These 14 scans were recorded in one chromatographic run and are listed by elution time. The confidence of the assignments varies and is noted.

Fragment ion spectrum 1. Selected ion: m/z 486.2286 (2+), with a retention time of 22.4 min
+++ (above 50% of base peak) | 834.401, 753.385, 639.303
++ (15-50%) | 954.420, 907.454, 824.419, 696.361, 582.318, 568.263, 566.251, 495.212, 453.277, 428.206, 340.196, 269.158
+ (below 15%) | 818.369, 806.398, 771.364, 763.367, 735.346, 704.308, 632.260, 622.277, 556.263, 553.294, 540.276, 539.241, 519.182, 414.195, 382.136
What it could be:
  M[Oxidation]AGNELAIH (confidence 0.99)
Elemental formula: C40H66N12O14S; Protein match: Laccase BP76 (A0A0S3AND7)
Matched peaks: 269.16 is y2+, 340.20 is y3+, 414.20 is internal GNEL, 453.28 is y4+, 519.18 is b5+, 568.26 is b6-CH4SO+, 582.32 is y5+, 632.26 is b6+, 639.30 is b7-CH4SO+, 696.36 is y6+, 753.39 is y7+, 824.42 is y8+

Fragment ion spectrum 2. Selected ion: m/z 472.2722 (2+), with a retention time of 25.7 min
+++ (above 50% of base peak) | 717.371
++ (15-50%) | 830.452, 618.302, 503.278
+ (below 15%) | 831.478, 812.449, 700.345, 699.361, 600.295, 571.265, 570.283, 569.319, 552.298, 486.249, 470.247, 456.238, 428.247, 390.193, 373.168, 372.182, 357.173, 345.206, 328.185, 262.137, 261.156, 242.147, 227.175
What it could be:
  IIVDLQN[Deamidated]K (confidence 0.85)
  IIVDLQ[Deamidated]NK (confidence 0.15)
The site of the modification is ambiguous.
Elemental formula: C42H74N10O14; Protein match: Laccase BP76 (A0A0S3AND7)
Matched peaks (best match): 227.18 is b2+, 242.15 is internal LQ, 262.14 is y2+, 328.19 is internal IVD, 357.17 is internal DLQ, 372.18 is y3-H2O+, 373.17 is y3-NH3+, 390.19 is y3+, 456.24 is internal VDLQ, 486.25 is y4-NH3+, 503.28 is y4+, 600.30 is y5-H2O+, 618.30 is y5+, 699.36 is y6-H2O+, 700.35 is y6-NH3+, 717.37 is y6+, 812.45 is y7-H2O+, 830.45 is y7+

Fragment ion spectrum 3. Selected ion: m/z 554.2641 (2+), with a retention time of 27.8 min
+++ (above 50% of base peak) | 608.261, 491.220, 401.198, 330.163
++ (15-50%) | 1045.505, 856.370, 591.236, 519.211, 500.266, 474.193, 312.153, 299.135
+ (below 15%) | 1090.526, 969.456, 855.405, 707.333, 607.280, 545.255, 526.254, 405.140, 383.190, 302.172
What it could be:
  DTIAVPSNGYA (confidence 0.90)
Elemental formula: C48H74N12O18; Protein match: Laccase BP76 (A0A0S3AND7)
Matched peaks: 302.17 is a3+, 312.15 is b3-H2O+, 330.16 is b3+, 383.19 is b4-H2O+, 401.20 is b4+, 500.27 is b5+, 519.21 is internal PSNGY, 545.26 is precursor-H2O++, 591.24 is y6-NH3+, 608.26 is y6+, 707.33 is y7+, 855.41 is b9+

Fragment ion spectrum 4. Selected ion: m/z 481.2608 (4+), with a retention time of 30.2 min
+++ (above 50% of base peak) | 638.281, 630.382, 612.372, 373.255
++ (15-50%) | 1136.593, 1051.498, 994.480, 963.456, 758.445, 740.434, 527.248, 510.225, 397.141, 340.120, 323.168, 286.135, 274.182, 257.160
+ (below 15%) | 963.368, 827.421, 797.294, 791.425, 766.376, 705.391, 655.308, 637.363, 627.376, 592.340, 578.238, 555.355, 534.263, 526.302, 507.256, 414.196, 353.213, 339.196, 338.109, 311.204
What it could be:
  SHDGLQKLDGIQGSIVVR (confidence 0.99)
Elemental formula: C82H140N26O27; Protein match: Laccase BP76 (A0A0S3AND7)
Matched peaks: 257.16 is y2-NH3+, 274.18 is y2+, 286.14 is internal DGL, 340.12 is b3+, 373.26 is y3+, 397.14 is b4+, 510.23 is b5+, 555.36 is y5-H2O+, 612.37 is y6-H2O+, 630.38 is y6+, 638.28 is b6+, 740.43 is y7-H2O+, 758.45 is y7+, 766.38 is b7+, 994.48 is b9+, 1051.50 is b10+

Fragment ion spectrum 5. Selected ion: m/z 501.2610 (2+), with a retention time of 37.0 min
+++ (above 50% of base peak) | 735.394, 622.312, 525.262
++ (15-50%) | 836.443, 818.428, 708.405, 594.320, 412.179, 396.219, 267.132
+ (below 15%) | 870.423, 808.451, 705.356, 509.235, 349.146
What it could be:
  LPGQEPITF (confidence 0.98)
Elemental formula: C47H72N10O14; Protein match: Laccase BP76 (A0A0S3AND7)
Matched peaks: 267.13 is y2+, 396.22 is b4+, 412.18 is internal PGQE, 525.26 is b5+, 594.32 is a6+, 622.31 is b6+, 735.39 is b7+, 808.45 is a8+, 818.43 is b8-H2O+, 836.44 is b8+, 870.42 is y8-H2O+

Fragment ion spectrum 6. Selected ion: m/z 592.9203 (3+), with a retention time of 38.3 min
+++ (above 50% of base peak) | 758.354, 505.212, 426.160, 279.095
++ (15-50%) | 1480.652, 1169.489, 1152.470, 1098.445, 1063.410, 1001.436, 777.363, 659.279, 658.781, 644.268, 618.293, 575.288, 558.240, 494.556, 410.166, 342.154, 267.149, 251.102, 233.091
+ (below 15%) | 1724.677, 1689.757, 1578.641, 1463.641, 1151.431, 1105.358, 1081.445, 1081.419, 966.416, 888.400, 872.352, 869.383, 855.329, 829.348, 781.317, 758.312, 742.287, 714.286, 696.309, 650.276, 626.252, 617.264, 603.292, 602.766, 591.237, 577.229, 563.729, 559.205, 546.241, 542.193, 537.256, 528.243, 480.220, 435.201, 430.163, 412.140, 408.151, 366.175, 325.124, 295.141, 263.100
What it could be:
  YDFFANNEGTLYWH (confidence 0.99)
Elemental formula: C85H105N19O24; Protein match: Laccase BP76 (A0A0S3AND7)
Matched peaks: 251.10 is a2+, 263.10 is internal DF, 267.15 is internal FF-CO, 279.10 is b2+, 295.14 is internal FF, 342.15 is y2+, 366.18 is internal FFA, 408.15 is b3-H2O+, 410.17 is internal DFF, 426.16 is b3+, 480.22 is internal FFAN, 505.21 is y3+, 558.24 is y9-H2O++, 602.77 is y10++, 618.29 is y4+, 626.25 is b5-H2O+, 644.27 is b5+, 758.31 is b6+, 758.35 is y6-H2O+, 855.33 is b7-NH3+, 872.35 is b7+, 1001.44 is y8-H2O+, 1480.65 is y12-H2O+

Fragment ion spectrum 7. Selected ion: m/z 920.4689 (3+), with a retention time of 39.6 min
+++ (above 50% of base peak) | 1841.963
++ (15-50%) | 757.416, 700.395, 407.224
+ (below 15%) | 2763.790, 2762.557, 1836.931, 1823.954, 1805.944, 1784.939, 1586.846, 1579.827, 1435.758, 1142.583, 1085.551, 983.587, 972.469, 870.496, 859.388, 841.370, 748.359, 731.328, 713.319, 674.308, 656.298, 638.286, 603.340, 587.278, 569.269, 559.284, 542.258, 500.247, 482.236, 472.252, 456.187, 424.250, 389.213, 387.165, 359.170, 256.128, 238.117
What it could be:
  GPTMLSSGQLIGPPVPYKEVWVESGK with an M+3 precursor (confidence 0.80)
  PGTMLSSGQLIGPPVPYKEVWVESGK with an M+3 precursor (confidence 0.05)
Two adjacent residues could be the other way round.
Matched peaks (best match): 238.12 is b3-H2O+, 256.13 is b3+, 359.17 is a4+, 387.17 is b4+, 389.21 is internal PYK, 472.25 is a5+, 482.24 is b5-H2O+, 500.25 is b5+, 559.28 is a6+, 569.27 is b6-H2O+, 587.28 is b6+, 656.30 is b7-H2O+, 674.31 is b7+, 713.32 is b8-H2O+, 731.33 is b8+, 841.37 is b9-H2O+, 859.39 is b9+, 972.47 is b10+, 1085.55 is b11+, 1142.58 is b12+, 1435.76 is b15+, 1784.94 is y16+, 1805.94 is b18-H2O+, 1823.95 is b18+

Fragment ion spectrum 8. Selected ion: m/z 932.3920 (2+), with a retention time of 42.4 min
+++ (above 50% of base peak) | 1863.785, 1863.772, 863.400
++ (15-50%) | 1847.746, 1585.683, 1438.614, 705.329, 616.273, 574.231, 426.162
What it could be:
  YDFFANNEGTLYWHS (confidence 0.90)
Elemental formula: C88H110N20O26; Protein match: Laccase BP76 (A0A0S3AND7)
Matched peaks: 426.16 is b3+, 574.23 is y4-H2O+, 705.33 is y5+, 863.40 is y7+, 1438.61 is y12+, 1585.68 is y13+, 1863.79 is precursor+

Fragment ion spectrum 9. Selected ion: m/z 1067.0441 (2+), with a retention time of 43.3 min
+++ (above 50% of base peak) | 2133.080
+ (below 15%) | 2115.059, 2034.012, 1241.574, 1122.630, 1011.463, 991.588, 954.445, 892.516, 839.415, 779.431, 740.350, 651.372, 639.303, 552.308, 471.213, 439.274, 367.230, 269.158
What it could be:
  VPLGANVQIVMGDVTPASDLH (confidence 0.99)
Elemental formula: C93H153N25O30S; Protein match: Laccase BP76 (A0A0S3AND7)
Matched peaks: 269.16 is y2+, 367.23 is b4+, 471.21 is y4+, 552.31 is b6+, 639.30 is y6+, 651.37 is b7+, 740.35 is y7+, 779.43 is b8+, 839.42 is y8+, 892.52 is b9+, 954.45 is y9+, 991.59 is b10+, 1011.46 is y10+, 1122.63 is b11+, 1241.57 is y12+, 2034.01 is y20+, 2133.08 is precursor+

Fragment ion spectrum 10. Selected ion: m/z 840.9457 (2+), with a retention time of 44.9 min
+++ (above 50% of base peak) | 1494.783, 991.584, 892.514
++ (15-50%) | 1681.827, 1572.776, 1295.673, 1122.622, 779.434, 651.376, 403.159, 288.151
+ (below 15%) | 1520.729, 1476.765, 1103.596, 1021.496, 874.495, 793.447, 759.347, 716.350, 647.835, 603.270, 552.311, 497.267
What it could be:
  VPLGANVQIVMGDVTPA (confidence 0.99)
Elemental formula: C74H125N19O23S; Protein match: Laccase BP76 (A0A0S3AND7)
Matched peaks: 288.15 is y3+, 403.16 is internal VMGD, 552.31 is b6+, 651.38 is b7+, 779.43 is b8+, 892.51 is b9+, 991.58 is b10+, 1122.62 is b11+, 1476.77 is b15-H2O+, 1494.78 is b15+

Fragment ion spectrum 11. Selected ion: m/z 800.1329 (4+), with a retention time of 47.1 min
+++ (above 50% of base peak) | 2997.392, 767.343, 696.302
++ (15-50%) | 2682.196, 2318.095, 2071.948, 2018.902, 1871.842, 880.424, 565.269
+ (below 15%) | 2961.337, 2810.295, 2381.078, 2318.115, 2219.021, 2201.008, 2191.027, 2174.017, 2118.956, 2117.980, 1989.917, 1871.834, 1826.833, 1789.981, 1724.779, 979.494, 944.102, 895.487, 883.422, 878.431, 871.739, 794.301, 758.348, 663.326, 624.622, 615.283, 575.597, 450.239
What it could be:
  VTPASDLHHPFHLHGYDFFVIAMDQFR (confidence 0.90)
Elemental formula: C150H209N39O38S; Protein match: Laccase BP76 (A0A0S3AND7)
Matched peaks: 450.24 is y3+, 565.27 is y4+, 696.30 is y5+, 767.34 is y6+, 878.43 is b23+++, 880.42 is y7+, 979.49 is y8+, 2071.95 is b18+, 2191.03 is a19+, 2201.01 is b19-H2O+, 2219.02 is b19+, 2318.12 is b20+, 2997.39 is y25+

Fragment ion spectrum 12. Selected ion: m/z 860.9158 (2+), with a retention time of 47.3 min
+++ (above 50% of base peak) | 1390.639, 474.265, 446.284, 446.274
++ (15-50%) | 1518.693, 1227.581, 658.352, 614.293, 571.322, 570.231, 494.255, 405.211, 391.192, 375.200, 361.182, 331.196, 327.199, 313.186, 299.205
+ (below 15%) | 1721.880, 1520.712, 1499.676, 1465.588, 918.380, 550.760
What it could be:
  GLGVFPSPDEEVYQLA (confidence 0.90)
Elemental formula: C79H117N17O26; Protein match: Laccase BP76 (A0A0S3AND7)
Matched peaks: 299.21 is a4+, 313.19 is y3-H2O+, 327.20 is b4+, 331.20 is y3+, 391.19 is internal VYQ, 405.21 is internal YQL, 446.27 is a5+, 474.27 is b5+, 494.26 is y4+, 570.23 is internal PDEEV, 571.32 is b6+, 658.35 is b7+, 1227.58 is b12+, 1390.64 is b13+, 1518.69 is b14+

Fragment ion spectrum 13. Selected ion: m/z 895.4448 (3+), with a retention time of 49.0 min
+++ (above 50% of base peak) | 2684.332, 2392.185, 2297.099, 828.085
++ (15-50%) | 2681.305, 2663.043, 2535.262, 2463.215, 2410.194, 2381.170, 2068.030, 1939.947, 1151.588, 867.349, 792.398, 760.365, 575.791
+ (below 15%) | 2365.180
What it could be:
  MSIHFSSPVFTSRSAAFSGRGAQVR with an M+1 precursor (confidence 0.50)
Matched peaks: 2068.03 is y20+, 2392.19 is b23-H2O+, 2410.19 is b23+, 2535.26 is y24-NH3+

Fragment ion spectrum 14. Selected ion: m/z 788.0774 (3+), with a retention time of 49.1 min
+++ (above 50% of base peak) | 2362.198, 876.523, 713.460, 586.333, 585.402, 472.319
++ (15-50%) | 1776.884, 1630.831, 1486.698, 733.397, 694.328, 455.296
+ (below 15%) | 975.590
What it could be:
  MKGLGVFPSPDEEVYQLALLR (confidence 0.90)
Elemental formula: C108H172N26O31S; Protein match: Laccase BP76 (A0A0S3AND7)
Matched peaks: 455.30 is y4-NH3+, 472.32 is y4+, 585.40 is y5+, 586.33 is b6+, 694.33 is b13++, 713.46 is y6+, 733.40 is b7+, 876.52 is y7+, 975.59 is y8+, 1486.70 is b14+, 1776.88 is y15+

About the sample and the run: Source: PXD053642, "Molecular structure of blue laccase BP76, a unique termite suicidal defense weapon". Organism: Neocapritermes taracua. Experimental condition: material: purified blue laccase BP76 protein; extract: LysC and trypsin digest. Protein digestion was performed with trypsin. Instrument | timsTOF SCP.